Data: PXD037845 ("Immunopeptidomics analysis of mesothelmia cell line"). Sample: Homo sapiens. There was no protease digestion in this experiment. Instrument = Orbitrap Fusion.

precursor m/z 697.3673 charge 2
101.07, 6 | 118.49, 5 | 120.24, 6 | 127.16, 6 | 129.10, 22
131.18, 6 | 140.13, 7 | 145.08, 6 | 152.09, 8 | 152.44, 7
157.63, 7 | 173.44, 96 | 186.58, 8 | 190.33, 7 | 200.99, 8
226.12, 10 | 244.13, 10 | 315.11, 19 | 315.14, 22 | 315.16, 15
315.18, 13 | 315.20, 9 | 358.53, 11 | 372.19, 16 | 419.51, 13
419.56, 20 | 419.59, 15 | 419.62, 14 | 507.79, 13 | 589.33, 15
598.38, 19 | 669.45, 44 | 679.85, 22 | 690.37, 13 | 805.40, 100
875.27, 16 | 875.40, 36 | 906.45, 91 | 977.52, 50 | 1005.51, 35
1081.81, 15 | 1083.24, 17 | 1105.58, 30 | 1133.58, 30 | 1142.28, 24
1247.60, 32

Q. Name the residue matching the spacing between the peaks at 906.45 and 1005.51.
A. The peaks are 99.06 apart, matching valine (V) with residue mass 99.07.

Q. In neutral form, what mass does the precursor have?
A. 1392.720 Da; that is (m/z − 1.00728) times 2.

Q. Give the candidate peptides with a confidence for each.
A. RVFWTDTVQNK
How sure: 99%

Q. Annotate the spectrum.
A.
m/z 589.33: b4+
m/z 690.37: b5+
m/z 805.40: b6+
m/z 906.45: b7+
m/z 1005.51: b8+
m/z 1133.58: b9+
m/z 129.10: y1-H2O+
m/z 244.13: y2-NH3+
m/z 372.19: y3-NH3+
m/z 977.52: a8+
m/z 1105.58: a9+
m/z 101.07: imm(Q)

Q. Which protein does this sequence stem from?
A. Low-density lipoprotein receptor-related protein 2 (LRP2, P98164), residues 437 to 447.

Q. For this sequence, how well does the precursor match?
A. Taking 697.3648 as the calculated m/z, the error equals +3.6 ppm.

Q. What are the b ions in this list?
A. b4, b5, b6, b7, b8 and b9.